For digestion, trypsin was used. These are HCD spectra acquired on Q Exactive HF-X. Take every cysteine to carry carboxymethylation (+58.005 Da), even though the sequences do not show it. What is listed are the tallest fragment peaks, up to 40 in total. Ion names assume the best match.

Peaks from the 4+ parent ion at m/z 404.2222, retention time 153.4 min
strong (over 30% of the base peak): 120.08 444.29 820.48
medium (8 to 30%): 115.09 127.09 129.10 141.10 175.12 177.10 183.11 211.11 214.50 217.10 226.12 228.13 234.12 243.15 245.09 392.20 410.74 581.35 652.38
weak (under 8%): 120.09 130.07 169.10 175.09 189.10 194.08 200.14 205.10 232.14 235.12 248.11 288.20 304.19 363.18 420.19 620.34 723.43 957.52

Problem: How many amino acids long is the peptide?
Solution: Length: 15 residues.

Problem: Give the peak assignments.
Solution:
120.08: immonium F
141.10: internal-PA-CO
169.10: internal-PA
175.12: y1+
177.10: internal-FG-CO
200.14: a2+
205.10: internal-FG
211.11: b2-NH3+
226.12: internal-PQ
228.13: b2+
235.12: internal-HP
288.20: y2+
363.18: internal-PQH
410.74: y8++
444.29: y4+
581.35: y5+
620.34: y12++
652.38: y6+
723.43: y7+
820.48: y8+
957.52: y9+

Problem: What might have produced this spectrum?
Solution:
  LNFGPQHPAAHGVLR (secure, 99%)

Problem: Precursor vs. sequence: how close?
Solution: A theoretical m/z of 404.2219 puts the error at +0.7 ppm.

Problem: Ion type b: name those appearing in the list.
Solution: b2.

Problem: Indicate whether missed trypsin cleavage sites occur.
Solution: There are none.

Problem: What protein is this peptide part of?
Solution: NADH dehydrogenase [ubiquinone] iron-sulfur protein 2, mitochondrial (Ndufs2, Q91WD5, Mus musculus), residues 82 to 96 (shared; other genes: 1).